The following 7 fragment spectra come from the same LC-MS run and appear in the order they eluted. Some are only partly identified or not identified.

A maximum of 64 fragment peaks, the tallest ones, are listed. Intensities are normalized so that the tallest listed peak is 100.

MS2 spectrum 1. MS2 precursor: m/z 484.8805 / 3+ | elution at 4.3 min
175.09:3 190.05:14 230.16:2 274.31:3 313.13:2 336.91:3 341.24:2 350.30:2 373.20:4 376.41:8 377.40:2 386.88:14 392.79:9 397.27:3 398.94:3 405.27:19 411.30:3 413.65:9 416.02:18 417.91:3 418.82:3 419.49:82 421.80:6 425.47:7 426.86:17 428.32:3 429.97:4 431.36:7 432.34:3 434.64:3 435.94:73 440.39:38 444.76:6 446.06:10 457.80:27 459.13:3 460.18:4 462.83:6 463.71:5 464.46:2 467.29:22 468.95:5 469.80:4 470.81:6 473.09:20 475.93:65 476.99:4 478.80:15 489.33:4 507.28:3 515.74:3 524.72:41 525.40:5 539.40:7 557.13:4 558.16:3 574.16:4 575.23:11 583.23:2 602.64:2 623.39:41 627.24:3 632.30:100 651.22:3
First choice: [Acetyl]-M[Oxidation]NTAPSRPS[Phospho]PTR
Posterior probability: 0.55
Competing matches: [Acetyl]-M[Oxidation]NTAPS[Phospho]RPSPTR [0.40]
Positional isomers that this scan does not fully resolve.
Fragment assignments (best match): {"y1": 175.09, "b1": 190.05, "y3": 373.20, "b3": 405.27, "y8-H3PO4++ or y7++": 440.39, "y9-H3PO4++ or b4": 475.93, "y9++": 524.72, "y10++": 575.23, "y11++": 632.30}

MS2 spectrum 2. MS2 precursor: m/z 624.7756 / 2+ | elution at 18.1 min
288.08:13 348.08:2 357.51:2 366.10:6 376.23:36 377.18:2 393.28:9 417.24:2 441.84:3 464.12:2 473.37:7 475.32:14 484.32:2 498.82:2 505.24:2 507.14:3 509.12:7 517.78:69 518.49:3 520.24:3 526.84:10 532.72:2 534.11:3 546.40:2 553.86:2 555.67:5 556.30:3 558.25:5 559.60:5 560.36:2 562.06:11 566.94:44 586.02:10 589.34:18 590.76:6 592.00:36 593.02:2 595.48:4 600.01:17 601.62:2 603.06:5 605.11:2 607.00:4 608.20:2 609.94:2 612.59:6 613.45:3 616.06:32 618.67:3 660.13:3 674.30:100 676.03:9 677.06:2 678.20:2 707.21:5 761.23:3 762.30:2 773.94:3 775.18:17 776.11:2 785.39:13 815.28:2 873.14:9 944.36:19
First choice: [Acetyl]-S[Phospho]SS[Phospho]PVNVK[TMT6plex]
Posterior probability: 0.55
Competing matches: [Acetyl]-SS[Phospho]S[Phospho]PVNVK[TMT6plex] [0.25]; [Acetyl]-S[Phospho]S[Phospho]SPVNVK[TMT6plex] [0.15]
Positional isomers that this scan does not fully resolve.
Fragment assignments (best match): {"b3-H3PO4": 366.10, "y1": 376.23, "y1 iso1": 377.18, "y5++": 393.28, "y2": 475.32, "y7++": 520.24, "b5-H3PO4": 562.06, "y3": 589.34, "p-H2O++": 616.06, "b5": 660.13, "b7-H3PO4": 775.18, "b7-H3PO4 iso1": 776.11, "y5": 785.39, "b7": 873.14}

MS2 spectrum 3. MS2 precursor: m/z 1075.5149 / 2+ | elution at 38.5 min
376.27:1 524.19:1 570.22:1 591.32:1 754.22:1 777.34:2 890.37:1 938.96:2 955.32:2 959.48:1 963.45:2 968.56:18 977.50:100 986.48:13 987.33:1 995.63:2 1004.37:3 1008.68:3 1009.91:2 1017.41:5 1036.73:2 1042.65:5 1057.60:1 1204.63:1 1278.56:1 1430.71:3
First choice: [TMT6plex]-S[Phospho]RS[Phospho]PESQVIGENTK[TMT6plex]
Posterior probability: 0.80
Competing matches: [TMT6plex]-SRS[Phospho]PES[Phospho]QVIGENTK[TMT6plex] [0.05]
Positional isomers that this scan does not fully resolve.
Fragment assignments (best match): {"y1": 376.27, "y3": 591.32, "y5": 777.34}

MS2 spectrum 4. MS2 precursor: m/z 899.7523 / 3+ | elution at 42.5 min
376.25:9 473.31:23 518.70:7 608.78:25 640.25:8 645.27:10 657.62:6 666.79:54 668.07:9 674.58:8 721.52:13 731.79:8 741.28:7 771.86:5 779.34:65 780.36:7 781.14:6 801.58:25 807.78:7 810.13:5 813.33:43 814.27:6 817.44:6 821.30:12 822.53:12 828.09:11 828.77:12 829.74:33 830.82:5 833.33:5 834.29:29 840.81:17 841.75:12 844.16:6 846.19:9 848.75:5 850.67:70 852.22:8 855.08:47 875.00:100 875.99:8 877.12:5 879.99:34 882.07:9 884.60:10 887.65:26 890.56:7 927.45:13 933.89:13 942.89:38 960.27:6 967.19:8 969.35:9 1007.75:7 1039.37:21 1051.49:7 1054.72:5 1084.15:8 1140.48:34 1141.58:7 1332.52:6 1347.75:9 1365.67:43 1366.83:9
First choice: [TMT6plex]-EGAASPAPETPQPTS[Phospho]PETS[Phospho]PK[TMT6plex]
Posterior probability: 0.85
Competing matches: [TMT6plex]-EGAASPAPETPQPT[Phospho]SPETS[Phospho]PK[TMT6plex] [0.05]
Positional isomers that this scan does not fully resolve.
Fragment assignments (best match): {"y1": 376.25, "y2": 473.31, "y7-H3PO4++": 518.70, "y3": 640.25, "b5": 645.27, "y9++": 666.79, "b13++": 731.79, "y4": 741.28, "y11++": 779.34, "b7": 813.33, "b7 iso1": 814.27, "y12++": 829.74, "y5-H2O": 852.22, "y14-H2O++": 933.89, "y14++": 942.89, "y6": 967.19, "b9": 1039.37, "b10": 1140.48, "y9": 1332.52, "b12": 1365.67, "b12 iso1": 1366.83}

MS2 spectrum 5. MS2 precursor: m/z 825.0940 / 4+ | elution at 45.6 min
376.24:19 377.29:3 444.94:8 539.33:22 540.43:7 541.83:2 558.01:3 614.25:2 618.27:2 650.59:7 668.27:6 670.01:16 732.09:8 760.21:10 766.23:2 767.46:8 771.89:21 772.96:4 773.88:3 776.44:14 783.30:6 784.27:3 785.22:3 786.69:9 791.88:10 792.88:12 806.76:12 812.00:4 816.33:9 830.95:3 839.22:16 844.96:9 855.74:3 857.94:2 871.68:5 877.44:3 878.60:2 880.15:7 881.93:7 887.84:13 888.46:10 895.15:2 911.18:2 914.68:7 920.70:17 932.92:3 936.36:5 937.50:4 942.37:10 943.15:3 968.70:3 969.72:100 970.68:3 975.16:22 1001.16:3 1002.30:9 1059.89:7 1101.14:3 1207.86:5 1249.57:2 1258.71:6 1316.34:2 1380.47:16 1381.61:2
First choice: [TMT6plex]-GLM[Oxidation]AGGRPEGQYS[Phospho]EDEDT[Phospho]DTDEYK[TMT6plex]
Posterior probability: 0.40
Competing matches: [TMT6plex]-GLM[Oxidation]AGGRPEGQYS[Phospho]EDEDTDT[Phospho]DEYK[TMT6plex] [0.35]; [TMT6plex]-GLM[Oxidation]AGGRPEGQY[Phospho]SEDEDT[Phospho]DTDEYK[TMT6plex] [0.10]; [TMT6plex]-GLM[Oxidation]AGGRPEGQY[Phospho]SEDEDTDT[Phospho]DEYK[TMT6plex] [0.10]
Positional isomers that this scan does not fully resolve.
Fragment assignments (best match): {"y1": 376.24, "y1 iso1": 377.29, "y2": 539.33, "y2 iso1": 540.43, "y7-H3PO4++": 541.83, "b4": 618.27, "y3": 668.27, "y4": 783.30, "y4 iso1": 784.27, "b14-H3PO4++": 830.95, "b14++": 880.15, "b7 or b15-H3PO4++": 888.46, "b16++": 1002.30, "b18-H3PO4++": 1101.14, "b22++": 1380.47}

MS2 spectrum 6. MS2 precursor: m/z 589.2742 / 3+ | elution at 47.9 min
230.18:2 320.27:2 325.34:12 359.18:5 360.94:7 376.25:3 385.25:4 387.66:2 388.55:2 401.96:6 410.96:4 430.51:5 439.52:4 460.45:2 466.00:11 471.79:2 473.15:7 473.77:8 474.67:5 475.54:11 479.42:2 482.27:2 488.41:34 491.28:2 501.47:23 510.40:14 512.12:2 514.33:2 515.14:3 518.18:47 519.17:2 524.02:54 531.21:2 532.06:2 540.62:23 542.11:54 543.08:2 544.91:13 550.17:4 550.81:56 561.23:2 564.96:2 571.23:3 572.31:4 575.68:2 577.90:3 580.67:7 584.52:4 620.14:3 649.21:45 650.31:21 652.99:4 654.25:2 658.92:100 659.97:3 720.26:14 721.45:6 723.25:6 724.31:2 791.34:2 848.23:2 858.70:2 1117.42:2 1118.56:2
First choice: [TMT6plex]-EPPTS[Phospho]PGAAPS[Phospho]PLR
Posterior probability: 0.85
Competing matches: something else [0.15]
Fragment assignments: {"y5++": 325.34, "b1": 359.18, "y3": 385.25, "y9++": 473.15, "b7++": 488.41, "b9-H3PO4++": 510.40, "b8++": 524.02, "y5": 649.21, "y5 iso1": 650.31, "y6": 720.26, "y6 iso1": 721.45, "b5-H3PO4": 723.25, "b5-H3PO4 iso1": 724.31, "y7": 791.34, "y8": 848.23, "b9": 1117.42}

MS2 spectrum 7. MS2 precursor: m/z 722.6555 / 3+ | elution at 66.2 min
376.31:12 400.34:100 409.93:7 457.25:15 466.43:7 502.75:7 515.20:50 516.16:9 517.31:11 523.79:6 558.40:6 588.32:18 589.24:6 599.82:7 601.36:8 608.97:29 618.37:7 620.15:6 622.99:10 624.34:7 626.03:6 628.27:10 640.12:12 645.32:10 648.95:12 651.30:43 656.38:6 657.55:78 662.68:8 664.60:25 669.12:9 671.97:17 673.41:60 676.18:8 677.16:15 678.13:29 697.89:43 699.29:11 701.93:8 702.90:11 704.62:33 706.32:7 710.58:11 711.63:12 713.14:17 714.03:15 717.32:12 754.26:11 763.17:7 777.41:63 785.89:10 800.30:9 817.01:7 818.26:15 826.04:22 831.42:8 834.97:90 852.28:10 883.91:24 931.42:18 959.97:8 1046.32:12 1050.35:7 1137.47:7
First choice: [TMT6plex]-SSLAETLDS[Phospho]TGS[Phospho]LDPQR
Posterior probability: 0.80
Competing matches: [TMT6plex]-SSLAETLDST[Phospho]GS[Phospho]LDPQR [0.10]; [TMT6plex]-SSLAETLDS[Phospho]T[Phospho]GSLDPQR [0.10]
Positional isomers that this scan does not fully resolve.
Fragment assignments (best match): {"a2": 376.31, "y3": 400.34, "y4": 515.20, "y4 iso1": 516.16, "b3": 517.31, "b8++": 523.79, "b9-H3PO4++": 558.40, "b4": 588.32, "b4 iso1": 589.24, "b10-H3PO4++": 608.97, "y10++": 618.37, "y11-H3PO4++": 626.03, "y5": 628.27, "b10-H2O++": 648.95, "b10++": 657.55, "y12-H3PO4++": 676.18, "b5-H2O": 699.29, "b5": 717.32, "y7-H3PO4": 754.26, "b13-H3PO4++": 777.41, "b6-H2O": 800.30, "b6": 818.26, "b14-H3PO4++": 834.97, "y7": 852.28, "b14++ or b15-H3PO4++": 883.91, "b7": 931.42, "b8": 1046.32, "y10-H3PO4": 1137.47}

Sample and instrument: Sample organism: Homo sapiens. Nuclear/cytosolic fractionation; LysC/trypsin digestion, TMT labelling and pooling, Fe-NTA phosphopeptide enrichment, high-pH reversed-phase fractionation (6 fractions); nanoLC on Accucore150 C18, Orbitrap Fusion Lumos, SPS-MS3 TMT. The sample: strain: HEK293T; material: cells; extract: phosphopeptide enrichment (Fe-NTA); fraction: 2. Peptides were generated by digestion with trypsin. Fragmentation: CID; instrument: Orbitrap Fusion Lumos. Fragment m/z values are accurate only to about 0.5.